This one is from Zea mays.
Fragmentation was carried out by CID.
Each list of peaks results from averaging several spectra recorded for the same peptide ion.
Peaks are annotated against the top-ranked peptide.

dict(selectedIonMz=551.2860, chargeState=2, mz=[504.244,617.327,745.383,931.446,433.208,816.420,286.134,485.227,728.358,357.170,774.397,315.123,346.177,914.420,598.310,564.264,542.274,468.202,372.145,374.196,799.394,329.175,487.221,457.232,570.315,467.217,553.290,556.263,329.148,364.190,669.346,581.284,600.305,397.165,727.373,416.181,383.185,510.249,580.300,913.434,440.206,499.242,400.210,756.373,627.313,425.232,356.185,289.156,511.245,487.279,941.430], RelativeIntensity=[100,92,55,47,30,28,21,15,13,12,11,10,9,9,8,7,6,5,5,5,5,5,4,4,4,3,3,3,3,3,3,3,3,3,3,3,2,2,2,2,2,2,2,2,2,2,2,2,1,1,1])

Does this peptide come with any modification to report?
Modifications to report: none.

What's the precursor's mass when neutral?
It comes to 1100.557 Da, via (m/z − 1.00728) × 2.

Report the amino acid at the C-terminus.
R (arginine).

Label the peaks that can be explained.
- 286.134: b(3)
- 289.156: y(3)
- 315.123: int DAQ
- 329.148: y(4)-NH3
- 329.175: a(4)
- 346.177: y(4)
- 357.170: b(4)
- 364.190: y(8)-H2O^2
- 400.210: int QIAS
- 416.181: y(5)-NH3
- 433.208: y(5)
- 457.232: a(5)
- 467.217: b(5)-H2O
- 468.202: b(5)-NH3
- 485.227: b(5)
- 487.221: y(6)-NH3
- 504.244: y(6)
- 542.274: precursor-H2O^2
- 570.315: a(6)
- 580.300: b(6)-H2O
- 581.284: b(6)-NH3
- 598.310: b(6)
- 600.305: y(7)-NH3
- 617.327: y(7)
- 669.346: b(7)
- 727.373: y(8)-H2O
- 728.358: y(8)-NH3
- 745.383: y(8)
- 756.373: b(8)
- 799.394: y(9)-NH3
- 816.420: y(9)
- 913.434: y(10)-H2O
- 914.420: y(10)-NH3
- 931.446: y(10)

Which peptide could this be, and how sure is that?
* GIDAQIASGGGR - 99%